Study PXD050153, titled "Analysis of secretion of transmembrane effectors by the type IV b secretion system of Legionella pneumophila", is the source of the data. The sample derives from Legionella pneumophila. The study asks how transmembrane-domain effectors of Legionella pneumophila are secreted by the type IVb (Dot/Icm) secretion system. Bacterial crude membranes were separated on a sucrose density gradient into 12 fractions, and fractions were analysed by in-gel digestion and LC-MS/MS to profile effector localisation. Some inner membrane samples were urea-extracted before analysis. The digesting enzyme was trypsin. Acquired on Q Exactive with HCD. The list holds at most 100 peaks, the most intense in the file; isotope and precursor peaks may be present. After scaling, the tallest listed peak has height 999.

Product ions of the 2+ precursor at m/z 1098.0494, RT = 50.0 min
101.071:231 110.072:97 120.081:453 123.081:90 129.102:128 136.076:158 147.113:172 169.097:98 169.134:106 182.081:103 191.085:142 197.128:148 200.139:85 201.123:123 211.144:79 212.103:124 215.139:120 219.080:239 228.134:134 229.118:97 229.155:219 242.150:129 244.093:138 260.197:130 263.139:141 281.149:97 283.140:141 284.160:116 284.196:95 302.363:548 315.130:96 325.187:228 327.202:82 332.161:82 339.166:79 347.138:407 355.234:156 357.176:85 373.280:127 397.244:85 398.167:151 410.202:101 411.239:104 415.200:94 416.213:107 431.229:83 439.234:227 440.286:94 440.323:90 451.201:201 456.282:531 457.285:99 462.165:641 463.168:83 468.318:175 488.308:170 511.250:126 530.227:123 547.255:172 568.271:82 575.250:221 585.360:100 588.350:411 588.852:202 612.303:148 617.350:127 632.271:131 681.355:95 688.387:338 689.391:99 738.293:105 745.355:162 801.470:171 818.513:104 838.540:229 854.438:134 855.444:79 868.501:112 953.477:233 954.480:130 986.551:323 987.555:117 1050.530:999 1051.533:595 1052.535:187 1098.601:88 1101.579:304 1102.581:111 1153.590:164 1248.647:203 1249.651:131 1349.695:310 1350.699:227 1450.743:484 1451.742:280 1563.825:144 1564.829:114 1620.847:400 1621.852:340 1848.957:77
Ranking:
  M(+15.99)AQDLGLTTFDGQIAEDLLK, 99%
Modified residues: oxidation on M1
Calculated mass: 2194.0828 Da
Explained intensity: 47%
Bonds covered: 17 of 19
Measured neutral mass: 2194.084 Da
Fragment assignments: 101.071 imm. Q, 120.081 imm. F, 129.102 y1-H2O, 147.113 y1, 191.085 a2, 219.080 b2, 260.197 y2, 283.140 b3-CH4SO, 284.196 int(LGL), 315.130 int(AQD), 347.138 b3, 357.176 int(QDL), 373.280 y3, 398.167 b4-CH4SO, 462.165 b4, 463.168 b4+i, 488.308 y4, 511.250 b5-CH4SO, 547.255 a5, 568.271 b6-CH4SO, 575.250 b5, 617.350 y5, 632.271 b6, 681.355 b7-CH4SO, 688.387 y6, 689.391 y6+i, 745.355 b7, 801.470 y7, 986.551 y9, 987.555 y9+i, 1101.579 y10, 1102.581 y10+i, 1248.647 y11, 1249.651 y11+i, 1349.695 y12, 1350.699 y12+i, 1450.743 y13, 1451.742 y13+i, 1563.825 y14, 1564.829 y14+i, 1620.847 y15, 1621.852 y15+i, 1848.957 y17